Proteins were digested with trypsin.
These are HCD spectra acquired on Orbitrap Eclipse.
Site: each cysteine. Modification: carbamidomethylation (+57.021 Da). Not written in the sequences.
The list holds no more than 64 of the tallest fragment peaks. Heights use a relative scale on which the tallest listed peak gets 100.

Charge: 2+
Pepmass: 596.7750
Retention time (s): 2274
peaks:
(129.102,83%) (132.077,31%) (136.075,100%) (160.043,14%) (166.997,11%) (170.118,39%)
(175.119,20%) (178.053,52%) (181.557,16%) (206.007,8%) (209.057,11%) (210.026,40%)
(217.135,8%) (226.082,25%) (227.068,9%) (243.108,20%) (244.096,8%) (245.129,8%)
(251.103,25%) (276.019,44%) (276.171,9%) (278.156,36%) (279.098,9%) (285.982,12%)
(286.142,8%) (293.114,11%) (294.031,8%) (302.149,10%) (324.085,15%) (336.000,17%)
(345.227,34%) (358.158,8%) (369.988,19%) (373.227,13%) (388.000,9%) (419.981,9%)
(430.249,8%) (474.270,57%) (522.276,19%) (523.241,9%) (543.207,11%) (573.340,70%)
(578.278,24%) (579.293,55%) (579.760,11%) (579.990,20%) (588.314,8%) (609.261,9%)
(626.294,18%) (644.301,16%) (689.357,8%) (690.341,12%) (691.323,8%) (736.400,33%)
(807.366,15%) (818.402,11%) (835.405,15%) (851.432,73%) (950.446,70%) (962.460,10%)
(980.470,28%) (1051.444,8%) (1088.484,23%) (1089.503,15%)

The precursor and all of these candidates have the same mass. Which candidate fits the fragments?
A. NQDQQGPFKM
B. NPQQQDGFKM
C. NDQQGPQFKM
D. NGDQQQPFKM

Which one? A, NQDQQGPFKM.

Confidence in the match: 99%
Explained peaks:
278.16  y2
522.28  y4
579.29  y5
835.41  y7
950.45  y8
243.11  b2
690.34  y6-NH3
818.40  y7-NH3
226.08  b2-NH3